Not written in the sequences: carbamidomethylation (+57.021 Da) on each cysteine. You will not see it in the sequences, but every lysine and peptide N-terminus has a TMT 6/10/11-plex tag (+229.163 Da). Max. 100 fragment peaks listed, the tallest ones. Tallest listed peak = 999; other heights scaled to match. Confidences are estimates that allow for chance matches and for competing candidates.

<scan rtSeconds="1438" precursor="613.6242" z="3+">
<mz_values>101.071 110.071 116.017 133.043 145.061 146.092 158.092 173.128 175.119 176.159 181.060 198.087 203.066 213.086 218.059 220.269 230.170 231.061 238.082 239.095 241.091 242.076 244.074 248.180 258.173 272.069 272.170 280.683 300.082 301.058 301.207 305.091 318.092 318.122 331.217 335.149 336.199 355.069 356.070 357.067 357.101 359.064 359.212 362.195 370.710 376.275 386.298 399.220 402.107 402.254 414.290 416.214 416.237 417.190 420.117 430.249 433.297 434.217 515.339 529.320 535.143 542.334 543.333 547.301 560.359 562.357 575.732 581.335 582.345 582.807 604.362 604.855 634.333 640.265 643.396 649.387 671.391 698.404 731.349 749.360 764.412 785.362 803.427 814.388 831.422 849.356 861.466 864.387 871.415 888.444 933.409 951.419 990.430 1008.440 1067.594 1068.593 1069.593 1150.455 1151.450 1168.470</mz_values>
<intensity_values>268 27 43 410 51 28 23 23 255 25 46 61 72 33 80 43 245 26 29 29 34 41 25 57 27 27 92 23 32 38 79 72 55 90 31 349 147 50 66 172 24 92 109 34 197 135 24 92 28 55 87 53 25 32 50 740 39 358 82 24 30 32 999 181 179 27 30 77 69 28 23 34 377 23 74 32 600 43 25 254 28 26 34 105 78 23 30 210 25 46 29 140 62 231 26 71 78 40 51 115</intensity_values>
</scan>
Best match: EALQCGSDDSLVCR 0.99
PTMs: only the fixed ones
Monoisotopic mass: 1837.8501 Da
Precursor mass error: +0.3 ppm
Bonds covered: 13 of 13
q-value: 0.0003
Measured neutral mass: 1837.851 Da
Order not shown by the fragments: none
Labelled peaks: 101.071 -> imm(Q); 133.043 -> imm(C(cam)); 145.061 -> GS internal; 158.092 -> y(1)-NH3; 175.119 -> y(1); 203.066 -> SD internal; 218.059 -> CG internal; 230.170 -> cleaved tag; 231.061 -> DD internal; 300.082 -> SDD-H2O internal; 305.091 -> CGS internal; 318.092 -> SDD internal; 318.122 -> y(2)-NH3; 331.217 -> a(1); 335.149 -> y(2); 359.212 -> b(1); 402.254 -> a(2); 417.190 -> y(3)-NH3; 420.117 -> CGSD internal; 430.249 -> b(2); 434.217 -> y(3); 515.339 -> a(3); 543.333 -> b(3); 547.301 -> y(4); 575.732 -> y(10)-H2O++; 634.333 -> y(5); 643.396 -> a(4); 671.391 -> b(4); 731.349 -> y(6)-H2O; 749.360 -> y(6); 803.427 -> a(5); 814.388 -> b(5)-NH3; 831.422 -> b(5); 864.387 -> y(7); 871.415 -> b(6)-NH3; 888.444 -> b(6); 933.409 -> y(8)-H2O; 951.419 -> y(8); 990.430 -> y(9)-H2O; 1008.440 -> y(9); 1150.455 -> y(10)-H2O; 1151.450 -> y(10)-NH3; 1168.470 -> y(10)

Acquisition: This sample is of Oceanidesulfovibrio marinus origin. Conditions of this sample: run type: fraction series; strain: CS1; material: cells. The protease used was trypsin. The instrument was Q Exactive Plus, and the fragmentation method was HCD.